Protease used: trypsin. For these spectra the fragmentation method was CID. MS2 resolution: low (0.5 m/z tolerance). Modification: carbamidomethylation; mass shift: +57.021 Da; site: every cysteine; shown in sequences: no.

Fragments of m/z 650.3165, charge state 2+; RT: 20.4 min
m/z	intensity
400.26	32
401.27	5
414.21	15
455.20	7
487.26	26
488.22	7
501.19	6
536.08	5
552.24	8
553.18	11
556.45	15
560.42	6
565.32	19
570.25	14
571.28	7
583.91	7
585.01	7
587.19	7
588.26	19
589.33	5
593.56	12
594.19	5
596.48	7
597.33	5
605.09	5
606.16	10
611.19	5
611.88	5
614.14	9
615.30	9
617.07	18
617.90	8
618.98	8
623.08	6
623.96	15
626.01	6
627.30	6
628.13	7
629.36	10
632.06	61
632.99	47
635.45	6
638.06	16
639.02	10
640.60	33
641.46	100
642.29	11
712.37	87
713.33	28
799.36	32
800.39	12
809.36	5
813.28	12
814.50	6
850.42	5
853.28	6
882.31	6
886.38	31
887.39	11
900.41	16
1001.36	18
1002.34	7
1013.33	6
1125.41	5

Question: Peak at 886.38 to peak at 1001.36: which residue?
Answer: Difference 114.98, in line with aspartate (D) (residue mass 115.03).

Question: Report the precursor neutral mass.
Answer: Take the m/z, subtract 1.00728, multiply what remains by 2, and you get 1298.618 Da.

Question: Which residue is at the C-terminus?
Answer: Arginine (R)

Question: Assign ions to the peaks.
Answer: 400.26 = y3 +PQR, 487.26 = y4 +S, 615.30 = y5 +Q, 712.37 = y6 +P, 799.36 = y7 +S, 886.38 = y8 +S, 1001.36 = y9 +D, 565.32 = y10++ +Q, 414.21 = b4, 501.19 = b5 +S, 588.26 = b6 +S, 813.28 = b8 +PQ, 900.41 = b9 +S, 1125.41 = b11 +PQ, 556.45 = y10-H2O++, 570.25 = b6-H2O, 882.31 = b9-H2O, 641.46 = precursor-H2O++, 401.27 = y3 isotope, 488.22 = y4 isotope, 589.33 = b6 isotope, 713.33 = y6 isotope, 800.39 = y7 isotope, 887.39 = y8 isotope, 1002.34 = y9 isotope

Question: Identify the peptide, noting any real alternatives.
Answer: LGQDSSPQSPQR, high